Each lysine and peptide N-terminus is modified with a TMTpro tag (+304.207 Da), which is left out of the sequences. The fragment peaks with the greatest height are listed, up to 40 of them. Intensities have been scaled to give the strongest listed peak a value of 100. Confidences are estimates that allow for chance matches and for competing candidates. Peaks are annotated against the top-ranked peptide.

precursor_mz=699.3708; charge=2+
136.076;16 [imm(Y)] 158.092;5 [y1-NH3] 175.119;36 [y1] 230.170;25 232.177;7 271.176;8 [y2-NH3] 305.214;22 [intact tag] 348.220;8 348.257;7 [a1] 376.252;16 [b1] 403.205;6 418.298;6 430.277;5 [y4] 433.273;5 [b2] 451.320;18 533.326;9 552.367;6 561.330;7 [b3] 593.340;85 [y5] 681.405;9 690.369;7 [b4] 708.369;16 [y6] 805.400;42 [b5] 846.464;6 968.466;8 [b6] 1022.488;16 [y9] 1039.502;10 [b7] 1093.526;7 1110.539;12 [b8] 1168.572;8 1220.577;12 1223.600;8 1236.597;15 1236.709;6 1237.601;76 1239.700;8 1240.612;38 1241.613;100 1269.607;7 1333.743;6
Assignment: AGQEDYAAIR
Posterior probability: 99%
Modified residues: only the fixed ones | Explained intensity: 45% | Bonds covered: 9 of 9 | Cleavage: one end was not made by the enzyme | Residues whose order the peaks leave open: none

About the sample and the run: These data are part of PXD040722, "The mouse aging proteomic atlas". Source species: Mus musculus. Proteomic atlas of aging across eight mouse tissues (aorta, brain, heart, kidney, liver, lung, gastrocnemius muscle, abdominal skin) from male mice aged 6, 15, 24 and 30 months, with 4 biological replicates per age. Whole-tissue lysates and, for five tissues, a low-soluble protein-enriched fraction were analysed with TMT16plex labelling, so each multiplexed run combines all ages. Recorded for this sample: strain: C57BL/6J; genotype: wild type; mixed in run: ages 6, 15, 24 and 30 months. Peptides were generated by digestion with trypsin. Run on Orbitrap Fusion Lumos.